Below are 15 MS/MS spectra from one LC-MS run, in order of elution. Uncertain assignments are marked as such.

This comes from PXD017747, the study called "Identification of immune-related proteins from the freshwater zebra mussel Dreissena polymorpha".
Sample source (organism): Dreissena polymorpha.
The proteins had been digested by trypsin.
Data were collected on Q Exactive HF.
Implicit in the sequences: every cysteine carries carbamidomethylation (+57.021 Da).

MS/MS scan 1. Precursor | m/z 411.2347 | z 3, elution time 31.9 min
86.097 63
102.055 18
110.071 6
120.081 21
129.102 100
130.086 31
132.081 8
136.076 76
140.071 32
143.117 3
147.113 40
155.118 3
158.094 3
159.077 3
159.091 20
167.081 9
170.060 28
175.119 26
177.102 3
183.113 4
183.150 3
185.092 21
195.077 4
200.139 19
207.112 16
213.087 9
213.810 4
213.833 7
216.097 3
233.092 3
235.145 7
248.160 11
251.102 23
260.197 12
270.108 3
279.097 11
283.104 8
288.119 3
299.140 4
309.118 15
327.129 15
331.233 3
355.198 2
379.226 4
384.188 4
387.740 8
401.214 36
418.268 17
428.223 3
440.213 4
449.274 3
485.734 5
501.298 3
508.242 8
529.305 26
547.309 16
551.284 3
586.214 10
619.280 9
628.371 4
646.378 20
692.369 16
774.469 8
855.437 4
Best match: ETNIKVESAIK
Match confidence: 0.99
Marked peaks: 147.113 y1, 260.197 y2, 331.233 y3, 418.268 y4, 547.309 y5, 646.378 y6, 774.469 y7, 387.740 y7++, 501.298 y9++, 129.102 y1-H2O, 130.086 y1-NH3, 628.371 y6-H2O, 379.226 y7-NH3++, 213.087 b2-H2O, 327.129 b3-H2O, 440.213 b4-H2O, 102.055 a1, 270.108 int ESA-H2O, 288.119 int ESA, 86.097 immonium L/I
Looks chimeric with: VYDYYKPER [z=3] - 175.119 y1, 401.214 y3, 529.305 y4, 692.369 y5, 855.437 y6

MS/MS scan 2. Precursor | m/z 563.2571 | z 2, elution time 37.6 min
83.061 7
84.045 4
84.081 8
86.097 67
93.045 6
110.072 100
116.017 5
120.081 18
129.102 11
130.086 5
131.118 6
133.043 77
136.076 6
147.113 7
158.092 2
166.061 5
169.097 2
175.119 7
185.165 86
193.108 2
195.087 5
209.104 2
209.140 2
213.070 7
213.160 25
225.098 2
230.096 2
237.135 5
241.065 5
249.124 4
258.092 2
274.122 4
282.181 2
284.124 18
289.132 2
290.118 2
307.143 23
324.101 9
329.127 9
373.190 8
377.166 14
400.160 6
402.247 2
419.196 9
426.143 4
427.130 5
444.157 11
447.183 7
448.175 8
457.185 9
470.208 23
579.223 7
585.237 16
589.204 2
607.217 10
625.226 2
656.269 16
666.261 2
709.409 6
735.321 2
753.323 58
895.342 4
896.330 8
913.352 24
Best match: VICPADYCK
Match confidence: 0.85
Lower-ranked matches: VLCPADYCK [0.15]
The sequence fits with Ile and with Leu.
Marked peaks (top candidate): 147.113 y1, 307.143 y2, 470.208 y3, 585.237 y4, 656.269 y5, 753.323 y6, 377.166 y6++, 913.352 y7, 457.185 y7++, 213.160 b2, 373.190 b3, 129.102 y1-H2O, 130.086 y1-NH3, 289.132 y2-H2O, 290.118 y2-NH3, 895.342 y7-H2O, 896.330 y7-NH3, 448.175 y7-H2O++, 185.165 a2, 169.097 int PA, 230.096 int CP-CO, 258.092 int CP, 274.122 int IC, 284.124 int PAD, 324.101 int YC, 329.127 int CPA, 444.157 int CPAD, 607.217 int PADYC, 84.081 immonium K-NH3, 86.097 immonium L/I, 133.043 immonium C(cam), 136.076 immonium Y

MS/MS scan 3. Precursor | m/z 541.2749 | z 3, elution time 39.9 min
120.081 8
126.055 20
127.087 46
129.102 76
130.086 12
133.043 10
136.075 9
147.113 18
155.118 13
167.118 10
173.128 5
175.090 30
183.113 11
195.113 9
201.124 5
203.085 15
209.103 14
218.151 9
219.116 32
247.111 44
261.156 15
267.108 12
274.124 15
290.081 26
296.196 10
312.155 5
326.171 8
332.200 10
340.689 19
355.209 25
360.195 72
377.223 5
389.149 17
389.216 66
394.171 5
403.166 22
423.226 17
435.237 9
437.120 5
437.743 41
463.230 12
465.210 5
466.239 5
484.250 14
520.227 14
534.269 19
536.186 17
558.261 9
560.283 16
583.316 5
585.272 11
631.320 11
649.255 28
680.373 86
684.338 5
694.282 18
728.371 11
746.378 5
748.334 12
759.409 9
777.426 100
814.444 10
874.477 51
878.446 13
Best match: M(ox)VICEVPPPVEHAK
Match confidence: 0.99
Marked peaks: 147.113 y1, 218.151 y2, 355.209 y3, 484.250 y4, 583.316 y5, 680.373 y6, 340.689 y6++, 777.426 y7, 389.216 y7++, 874.477 y8, 437.743 y8++, 247.111 b2, 360.195 b3, 520.227 b4, 748.334 b6, 129.102 y1-H2O, 130.086 y1-NH3, 201.124 y2-NH3, 466.239 y4-H2O, 759.409 y7-H2O, 183.113 b2-CH4SO, 296.196 b3-CH4SO, 585.272 b5-CH4SO, 684.338 b6-CH4SO, 878.446 b8-CH4SO, 219.116 a2, 332.200 a3, 167.118 int PP-CO, 195.113 int PP, 209.103 int HA, 267.108 int EH, 274.124 int IC, 290.081 int CE, 326.171 int EVP, 389.149 int CEV, 403.166 int ICE, 423.226 int EVPP, 463.230 int PVEH, 534.269 int PVEHA, 560.283 int PPVEH, 631.320 int PPVEHA, 133.043 immonium C(cam)

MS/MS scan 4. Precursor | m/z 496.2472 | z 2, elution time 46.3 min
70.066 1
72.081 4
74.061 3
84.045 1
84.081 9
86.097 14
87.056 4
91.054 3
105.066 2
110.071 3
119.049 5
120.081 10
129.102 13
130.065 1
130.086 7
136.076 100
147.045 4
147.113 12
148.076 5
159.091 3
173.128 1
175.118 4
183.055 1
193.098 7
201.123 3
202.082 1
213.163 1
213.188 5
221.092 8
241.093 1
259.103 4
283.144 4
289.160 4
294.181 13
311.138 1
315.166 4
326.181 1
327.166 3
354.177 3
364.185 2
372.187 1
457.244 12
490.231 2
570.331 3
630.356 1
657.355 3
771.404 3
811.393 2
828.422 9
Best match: YGNSIYFK
Match confidence: 0.99
Marked peaks: 147.113 y1, 294.181 y2, 457.244 y3, 570.331 y4, 657.355 y5, 771.404 y6, 828.422 y7, 221.092 b2, 129.102 y1-H2O, 130.086 y1-NH3, 811.393 y7-NH3, 193.098 a2, 173.128 int SI-CO, 201.123 int SI, 202.082 int NS, 241.093 int GNS-H2O, 259.103 int GNS, 283.144 int YF-CO, 311.138 int YF, 315.166 int NSI, 364.185 int SIY, 372.187 int GNSI, 84.081 immonium K-NH3, 86.097 immonium L/I, 87.056 immonium N, 120.081 immonium F, 136.076 immonium Y

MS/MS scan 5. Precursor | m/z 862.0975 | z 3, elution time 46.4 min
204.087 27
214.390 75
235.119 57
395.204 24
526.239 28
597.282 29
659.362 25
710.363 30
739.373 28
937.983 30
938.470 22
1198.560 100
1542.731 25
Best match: ASVHMAIPHVSKQPNFKEFCEK
Match confidence: 0.60
Lower-ranked matches: something unlisted [0.40]
Marked peaks: 1198.560 y9, 937.983 y15++, 395.204 b4, 526.239 b5, 597.282 b6, 710.363 b7, 235.119 int PH

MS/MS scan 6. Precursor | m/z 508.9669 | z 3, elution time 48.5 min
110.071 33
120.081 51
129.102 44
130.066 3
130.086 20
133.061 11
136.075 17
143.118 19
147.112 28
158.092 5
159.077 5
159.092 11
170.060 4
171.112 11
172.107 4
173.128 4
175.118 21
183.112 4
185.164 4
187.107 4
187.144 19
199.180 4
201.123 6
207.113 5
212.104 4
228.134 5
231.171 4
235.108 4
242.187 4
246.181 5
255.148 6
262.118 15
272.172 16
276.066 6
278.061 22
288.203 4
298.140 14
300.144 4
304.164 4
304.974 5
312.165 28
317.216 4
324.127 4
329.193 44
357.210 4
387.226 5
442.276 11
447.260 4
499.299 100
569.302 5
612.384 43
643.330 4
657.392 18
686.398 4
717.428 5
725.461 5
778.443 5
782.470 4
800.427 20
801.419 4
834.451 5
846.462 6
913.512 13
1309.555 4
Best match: LKGTAGNTGLIGLPGR
Match confidence: 0.90
Marked peaks: 175.118 y1, 329.193 y3, 442.276 y4, 499.299 y5, 612.384 y6, 725.461 y7, 242.187 b2, 800.427 b9, 913.512 b10, 158.092 y1-NH3, 312.165 y3-NH3

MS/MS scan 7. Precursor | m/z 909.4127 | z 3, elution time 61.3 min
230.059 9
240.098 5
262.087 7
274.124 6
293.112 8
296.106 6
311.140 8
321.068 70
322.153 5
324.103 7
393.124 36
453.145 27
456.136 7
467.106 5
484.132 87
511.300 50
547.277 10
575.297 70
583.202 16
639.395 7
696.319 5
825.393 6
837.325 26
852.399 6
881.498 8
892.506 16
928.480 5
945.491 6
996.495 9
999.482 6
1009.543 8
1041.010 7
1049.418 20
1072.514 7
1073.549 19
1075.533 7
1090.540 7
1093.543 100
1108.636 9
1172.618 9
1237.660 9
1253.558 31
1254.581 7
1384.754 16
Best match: CCYVFYEQQFEVQNQKPGVM(ox)R
Match confidence: 0.90
Marked peaks: 322.153 y2, 575.297 y5, 945.491 y8, 1073.549 y9, 1172.618 y10, 1072.514 y17++, 321.068 b2, 484.132 b3, 583.202 b4, 511.300 y5-CH4SO, 639.395 y6-CH4SO, 881.498 y8-CH4SO, 1237.660 y11-CH4SO, 456.136 a3

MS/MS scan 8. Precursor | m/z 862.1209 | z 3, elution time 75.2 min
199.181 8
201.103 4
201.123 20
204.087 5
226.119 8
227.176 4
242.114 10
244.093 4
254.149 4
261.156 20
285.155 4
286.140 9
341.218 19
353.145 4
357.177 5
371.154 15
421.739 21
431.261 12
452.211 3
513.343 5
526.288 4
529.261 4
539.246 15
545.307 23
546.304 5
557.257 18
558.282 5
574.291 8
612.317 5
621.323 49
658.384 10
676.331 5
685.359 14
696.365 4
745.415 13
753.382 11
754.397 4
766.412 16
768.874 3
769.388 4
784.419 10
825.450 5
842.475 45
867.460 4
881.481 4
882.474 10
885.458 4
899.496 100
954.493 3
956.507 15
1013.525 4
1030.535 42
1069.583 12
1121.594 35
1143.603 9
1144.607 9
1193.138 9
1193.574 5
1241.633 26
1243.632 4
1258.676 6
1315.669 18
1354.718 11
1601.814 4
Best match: TVPGSESVKVTAIGDLMGPSINGLNK
Match confidence: 0.90
Marked peaks: 261.156 y2, 431.261 y4, 545.307 y5, 658.384 y6, 745.415 y7, 842.475 y8, 421.739 y8++, 899.496 y9, 1030.535 y10, 1315.669 y13, 201.123 b2, 885.458 b9, 825.450 y8-NH3, 881.481 y9-H2O, 882.474 y9-NH3, 1241.633 y12-NH3, 621.323 y12-NH3++, 867.460 b9-H2O, 242.114 int PGS, 254.149 int VPG, 285.155 int ING, 286.140 int IGD, 357.177 int AIGD, 371.154 int PGSE, 557.257 int PGSESV

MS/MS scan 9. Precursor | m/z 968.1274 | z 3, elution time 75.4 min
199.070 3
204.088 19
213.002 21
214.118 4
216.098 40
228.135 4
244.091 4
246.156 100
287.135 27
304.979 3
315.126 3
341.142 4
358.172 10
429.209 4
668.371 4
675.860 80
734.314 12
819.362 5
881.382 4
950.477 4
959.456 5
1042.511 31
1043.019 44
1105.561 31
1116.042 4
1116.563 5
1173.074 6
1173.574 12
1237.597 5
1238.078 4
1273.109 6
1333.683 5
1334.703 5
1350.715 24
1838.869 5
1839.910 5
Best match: SQAAAENFPFCTIDPNESRVPIPDAR
Match confidence: 0.90
Marked peaks: 246.156 y2, 668.371 y6, 1350.715 y12, 675.860 y12++, 1839.910 y16, 1042.511 y18++, 1116.042 y19++, 1173.074 y20++, 1237.597 y21++, 1273.109 y22++, 216.098 b2, 287.135 b3, 358.172 b4, 429.209 b5, 819.362 b8, 1333.683 y12-NH3, 199.070 b2-NH3, 341.142 b4-NH3, 214.118 int AAA, 244.091 int EN, 734.314 int PFCTID, 1043.019 y18++ M+1, 1173.574 y20++ M+1

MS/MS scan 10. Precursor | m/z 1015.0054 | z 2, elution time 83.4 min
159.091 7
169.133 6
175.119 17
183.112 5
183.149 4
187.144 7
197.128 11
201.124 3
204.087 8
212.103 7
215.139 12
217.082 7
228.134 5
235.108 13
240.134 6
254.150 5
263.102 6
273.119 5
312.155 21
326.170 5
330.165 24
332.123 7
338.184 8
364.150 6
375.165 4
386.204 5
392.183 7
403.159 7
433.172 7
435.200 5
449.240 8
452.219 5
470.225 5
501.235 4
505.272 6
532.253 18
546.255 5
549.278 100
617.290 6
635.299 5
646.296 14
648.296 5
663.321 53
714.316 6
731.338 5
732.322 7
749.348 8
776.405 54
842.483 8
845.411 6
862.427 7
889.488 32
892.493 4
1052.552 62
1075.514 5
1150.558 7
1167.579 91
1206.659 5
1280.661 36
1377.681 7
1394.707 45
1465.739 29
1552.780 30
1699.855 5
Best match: LTDFSANIDYILNPNYR
Match confidence: 0.99
Marked peaks: 175.119 y1, 338.184 y2, 549.278 y4, 663.321 y5, 776.405 y6, 889.488 y7, 1052.552 y8, 1167.579 y9, 1280.661 y10, 1394.707 y11, 1465.739 y12, 1552.780 y13, 1699.855 y14, 215.139 b2, 330.165 b3, 635.299 b6, 749.348 b7, 862.427 b8, 435.200 y3-NH3, 532.253 y4-NH3, 646.296 y5-NH3, 1150.558 y9-NH3, 1377.681 y11-NH3, 197.128 b2-H2O, 312.155 b3-H2O, 546.255 b5-H2O, 617.290 b6-H2O, 731.338 b7-H2O, 732.322 b7-NH3, 845.411 b8-NH3, 187.144 a2, 212.103 int NP, 217.082 int TD, 228.134 int NI, 235.108 int FS, 263.102 int DF, 273.119 int SAN, 364.150 int TDF, 375.165 int PNY, 386.204 int SANI, 392.183 int IDY

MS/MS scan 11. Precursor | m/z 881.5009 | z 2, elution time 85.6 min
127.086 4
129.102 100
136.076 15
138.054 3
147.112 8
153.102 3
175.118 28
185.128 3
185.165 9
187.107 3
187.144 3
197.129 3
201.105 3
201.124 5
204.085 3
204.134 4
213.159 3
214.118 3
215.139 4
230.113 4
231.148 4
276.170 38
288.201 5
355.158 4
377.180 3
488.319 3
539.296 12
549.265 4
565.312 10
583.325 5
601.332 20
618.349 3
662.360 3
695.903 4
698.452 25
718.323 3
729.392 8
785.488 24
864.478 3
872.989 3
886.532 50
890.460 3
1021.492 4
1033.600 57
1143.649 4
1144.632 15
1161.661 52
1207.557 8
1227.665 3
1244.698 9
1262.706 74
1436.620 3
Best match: (pyro)-QIFKTQFTSPLSLIR
Match confidence: 0.99
Marked peaks: 175.118 y1, 288.201 y2, 488.319 y4, 698.452 y6, 785.488 y7, 886.532 y8, 1033.600 y9, 1161.661 y10, 1262.706 y11, 695.903 y12++, 601.332 b5, 729.392 b6, 1143.649 y10-H2O, 1144.632 y10-NH3, 1244.698 y11-H2O, 583.325 b5-H2O, 197.129 a2, 872.989 precursor-NH3++, 201.124 int LS, 230.113 int TQ, 276.170 int FK, 377.180 int TQF

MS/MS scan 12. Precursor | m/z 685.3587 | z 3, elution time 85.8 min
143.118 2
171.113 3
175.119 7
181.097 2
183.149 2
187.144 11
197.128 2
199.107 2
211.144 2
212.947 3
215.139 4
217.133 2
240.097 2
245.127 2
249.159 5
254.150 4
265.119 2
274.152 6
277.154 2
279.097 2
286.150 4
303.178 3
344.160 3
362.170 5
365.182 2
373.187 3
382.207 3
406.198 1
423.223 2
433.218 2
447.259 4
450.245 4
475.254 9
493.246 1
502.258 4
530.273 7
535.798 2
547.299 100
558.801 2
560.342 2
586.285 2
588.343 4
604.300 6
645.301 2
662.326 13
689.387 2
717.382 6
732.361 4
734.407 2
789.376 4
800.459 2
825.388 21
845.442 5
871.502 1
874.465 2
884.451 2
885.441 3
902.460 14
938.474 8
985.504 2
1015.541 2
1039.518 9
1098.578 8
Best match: IPTYLEQGLTLYDPFQR
Match confidence: 0.99
Marked peaks: 175.119 y1, 303.178 y2, 450.245 y3, 547.299 y4, 274.152 y4++, 662.326 y5, 825.388 y6, 938.474 y7, 1039.518 y8, 211.144 b2, 475.254 b4, 588.343 b5, 717.382 b6, 845.442 b7, 902.460 b8, 1015.541 b9, 286.150 y2-NH3, 433.218 y3-NH3, 530.273 y4-NH3, 645.301 y5-NH3, 884.451 b8-H2O, 885.441 b8-NH3, 1098.578 b10-H2O, 183.149 a2, 447.259 a4, 560.342 a5, 689.387 a6, 874.465 a8, 143.118 int GL-CO, 171.113 int GL, 181.097 int PT-H2O, 187.144 int LT-CO, 197.128 int LT-H2O, 199.107 int PT, 215.139 int LT, 217.133 int PF-CO, 245.127 int PF, 249.159 int YL-CO, 265.119 int TY, 277.154 int YL, 279.097 int YD, 344.160 int PTY-H2O, 362.170 int PTY, 373.187 int PFQ, 406.198 int YLE, 604.300 int PTYLE, 732.361 int PTYLEQ

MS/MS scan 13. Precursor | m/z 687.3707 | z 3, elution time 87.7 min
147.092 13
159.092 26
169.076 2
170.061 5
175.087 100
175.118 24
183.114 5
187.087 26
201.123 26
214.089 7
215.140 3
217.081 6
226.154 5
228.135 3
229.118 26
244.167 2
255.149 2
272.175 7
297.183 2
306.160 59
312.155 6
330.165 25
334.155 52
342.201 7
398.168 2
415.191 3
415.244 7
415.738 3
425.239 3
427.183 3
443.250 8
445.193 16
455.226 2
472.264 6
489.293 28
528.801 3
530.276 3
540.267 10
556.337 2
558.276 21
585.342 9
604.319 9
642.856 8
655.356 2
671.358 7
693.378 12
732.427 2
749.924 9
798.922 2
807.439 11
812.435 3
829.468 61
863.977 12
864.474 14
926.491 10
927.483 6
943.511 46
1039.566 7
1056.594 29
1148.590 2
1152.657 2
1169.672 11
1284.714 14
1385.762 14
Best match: FWLDITDLLNPKDWKR
Match confidence: 0.50
Lower-ranked matches: FWIDITDLLNPKDWKR [0.50]
The sequence fits with Ile and with Leu.
Marked peaks (top candidate): 175.118 y1, 489.293 y3, 604.319 y4, 829.468 y6, 943.511 y7, 472.264 y7++, 1056.594 y8, 528.801 y8++, 1169.672 y9, 585.342 y9++, 1284.714 y10, 642.856 y10++, 1385.762 y11, 693.378 y11++, 749.924 y12++, 807.439 y13++, 863.977 y14++, 334.155 b2, 812.435 y6-NH3, 926.491 y7-NH3, 1039.566 y8-NH3, 1152.657 y9-NH3, 798.922 y13-NH3++, 306.160 a2, 201.123 int LD-CO, 215.140 int IT, 217.081 int TD, 226.154 int PK, 228.135 int LN, 229.118 int LD, 312.155 int DIT-H2O, 330.165 int DIT, 342.201 int LDI, 443.250 int LDIT, 445.193 int DITD, 455.226 int NPKD, 655.356 int PKDWK, 159.092 immonium W, 864.474 y14++ M+1

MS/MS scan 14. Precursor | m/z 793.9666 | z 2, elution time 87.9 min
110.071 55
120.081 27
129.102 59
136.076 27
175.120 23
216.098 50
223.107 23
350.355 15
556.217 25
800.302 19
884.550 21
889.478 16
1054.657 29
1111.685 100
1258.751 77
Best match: SGALFGGLEGIVLVVR
Match confidence: 0.90
Marked peaks: 175.120 y1, 884.550 y8, 1054.657 y10, 1111.685 y11, 1258.751 y12, 216.098 b3, 120.081 immonium F

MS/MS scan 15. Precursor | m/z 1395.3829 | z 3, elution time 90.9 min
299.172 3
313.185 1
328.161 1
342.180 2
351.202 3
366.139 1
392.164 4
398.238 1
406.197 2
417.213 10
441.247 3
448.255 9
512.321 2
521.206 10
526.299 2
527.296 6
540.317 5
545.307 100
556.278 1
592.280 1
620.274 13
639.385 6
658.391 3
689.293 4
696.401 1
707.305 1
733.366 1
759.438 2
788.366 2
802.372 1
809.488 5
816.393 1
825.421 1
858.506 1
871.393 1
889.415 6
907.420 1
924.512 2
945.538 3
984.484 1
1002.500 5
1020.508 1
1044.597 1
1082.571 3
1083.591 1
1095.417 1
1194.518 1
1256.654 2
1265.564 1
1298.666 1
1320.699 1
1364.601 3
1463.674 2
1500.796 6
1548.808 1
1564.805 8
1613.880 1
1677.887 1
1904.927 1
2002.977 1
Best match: IQAQVVGLDSASESQNFEVLEYVLPM(ox)FEVSVTIPPFGK
Match confidence: 0.99
Marked peaks: 351.202 y3, 448.255 y4, 545.307 y5, 658.391 y6, 759.438 y7, 858.506 y8, 945.538 y9, 1044.597 y10, 1564.805 y14, 1677.887 y15, 313.185 b3, 441.247 b4, 540.317 b5, 639.385 b6, 696.401 b7, 809.488 b8, 924.512 b9, 1082.571 b11, 1298.666 b13, 2002.977 b19, 1613.880 y15-CH4SO, 512.321 a5, 299.172 int AQV, 328.161 int QAQ, 342.180 int PPF, 392.164 int PM(ox)F, 398.238 int AQVV, 406.197 int LEY, 521.206 int PM(ox)FE, 620.274 int PM(ox)FEV, 707.305 int PM(ox)FEVS